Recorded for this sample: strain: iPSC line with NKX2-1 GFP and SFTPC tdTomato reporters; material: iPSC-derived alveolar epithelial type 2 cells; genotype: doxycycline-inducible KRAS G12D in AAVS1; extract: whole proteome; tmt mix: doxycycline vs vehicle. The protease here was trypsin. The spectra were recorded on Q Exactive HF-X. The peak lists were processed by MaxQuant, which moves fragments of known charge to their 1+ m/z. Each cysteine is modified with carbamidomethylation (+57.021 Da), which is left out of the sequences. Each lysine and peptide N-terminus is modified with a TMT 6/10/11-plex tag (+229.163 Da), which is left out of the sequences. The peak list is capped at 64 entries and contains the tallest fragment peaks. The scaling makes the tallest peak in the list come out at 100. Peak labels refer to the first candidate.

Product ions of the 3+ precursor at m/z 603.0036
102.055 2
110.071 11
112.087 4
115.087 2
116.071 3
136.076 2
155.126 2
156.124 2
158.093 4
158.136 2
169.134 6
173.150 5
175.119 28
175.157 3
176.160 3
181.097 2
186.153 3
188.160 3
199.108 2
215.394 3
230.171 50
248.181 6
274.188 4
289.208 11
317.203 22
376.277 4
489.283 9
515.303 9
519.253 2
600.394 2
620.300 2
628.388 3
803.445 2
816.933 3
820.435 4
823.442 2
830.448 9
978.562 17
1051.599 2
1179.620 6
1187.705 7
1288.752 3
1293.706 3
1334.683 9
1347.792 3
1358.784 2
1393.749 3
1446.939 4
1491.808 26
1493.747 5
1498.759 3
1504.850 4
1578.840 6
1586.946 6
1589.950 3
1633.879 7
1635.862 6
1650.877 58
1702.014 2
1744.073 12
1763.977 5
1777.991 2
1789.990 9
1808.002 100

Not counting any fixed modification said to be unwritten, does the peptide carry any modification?
No.

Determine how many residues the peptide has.
Peptide length = 12 residues.

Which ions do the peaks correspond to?
- 175.119: y1+ +R
- 519.253: y4+ +SQE
- 620.300: y5+ +T
- 489.283: y6++ +K
- 1179.620: y8+ +SD
- 1393.749: y10+ +TI
- 317.203: b1+ +S
- 515.303: b3+ +PT
- 628.388: b4+ +I
- 830.448: b6+ +SD
- 1187.705: b7+ +K
- 1288.752: b8+ +T
- 158.093: y1-NH3+
- 289.208: a1+
- 600.394: a4+
- 102.055: imm(E)
- 112.087: imm(R-NH3)
- 230.171: whole tag

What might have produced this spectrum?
{"SPTISDKTSQER": "99%"}